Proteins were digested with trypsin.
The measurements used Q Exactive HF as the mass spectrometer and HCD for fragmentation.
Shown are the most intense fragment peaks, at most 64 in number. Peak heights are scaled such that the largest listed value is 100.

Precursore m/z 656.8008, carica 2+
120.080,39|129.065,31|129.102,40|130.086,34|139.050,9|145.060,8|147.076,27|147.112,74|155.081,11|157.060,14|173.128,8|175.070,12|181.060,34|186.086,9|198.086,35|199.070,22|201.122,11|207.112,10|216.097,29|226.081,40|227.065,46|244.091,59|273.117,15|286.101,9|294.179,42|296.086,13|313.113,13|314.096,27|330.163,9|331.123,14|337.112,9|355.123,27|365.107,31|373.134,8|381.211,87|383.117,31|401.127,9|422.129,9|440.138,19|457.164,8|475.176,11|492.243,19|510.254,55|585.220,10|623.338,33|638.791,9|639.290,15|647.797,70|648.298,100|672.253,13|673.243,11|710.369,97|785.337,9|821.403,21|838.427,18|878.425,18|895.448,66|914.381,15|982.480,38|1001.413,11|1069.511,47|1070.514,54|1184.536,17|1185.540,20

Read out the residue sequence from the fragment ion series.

Precursor neutral mass is 1311.587 Da (m/z 656.8008, charge state 2+).

y ladder, starting at 19.018 for water plus a proton, read from the C-terminus:
y1 147.112: +128.094 = K
y2 294.179: +147.067 = F
y3 381.211: +87.032 = S
y4 510.254: +129.043 = E
y5 623.338: +113.084 = L/I
y6 710.369: +87.031 = S
y7 838.427: +128.058 = Q
y8 895.448: +57.021 = G
y9 982.480: +87.032 = S
y10 1069.511: +87.031 = S
y11 1184.536: +115.025 = D
The gap from the last y ion to the whole peptide (MH+) is 128.06, which corresponds to Q

b-ion ladder, read starting at the N-terminus, from a single proton (1.007):
b2 244.091: +243.084 = tentatively D + Q, or E + N, or G + W, order unknown
b3 331.123: +87.032 = S
b5 475.176: +144.053 = tentatively G + S, order unknown

The matching peptide is QDSSGQSLESFK; 1311.594 Da is its calculated mass. Caveat: nothing in these steps tells L from I.

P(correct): 99%
Fragment ions:
y1: 147.112
y2: 294.179
y3: 381.211
y4: 510.254
y5: 623.338
y6: 710.369
y7: 838.427
y8: 895.448
y9: 982.480
y10: 1069.511
y11: 1184.536
b2: 244.091
b3: 331.123
b5: 475.176
y1-H2O: 129.102
y1-NH3: 130.086
y4-H2O: 492.243
y7-NH3: 821.403
y8-NH3: 878.425
b2-H2O: 226.081
b2-NH3: 227.065
b3-H2O: 313.113
b3-NH3: 314.096
b4-NH3: 401.127
b5-H2O: 457.164
b6-H2O: 585.220
b7-H2O: 672.253
b7-NH3: 673.243
b8-H2O: 785.337
b9-H2O: 914.381
b10-H2O: 1001.413
a2: 216.097
precursor-H2O(2+): 647.797
int. SG: 145.060
int. SS-CO: 147.076
int. SS-H2O: 157.060
int. SL-CO: 173.128
int. SS: 175.070
int. GQ: 186.086
int. SL: 201.122
int. SGQ: 273.117
int. SLE: 330.163
immonium F: 120.080
precursor-H2O(2+) M+1: 648.298
y10 M+1: 1070.514
y11 M+1: 1185.540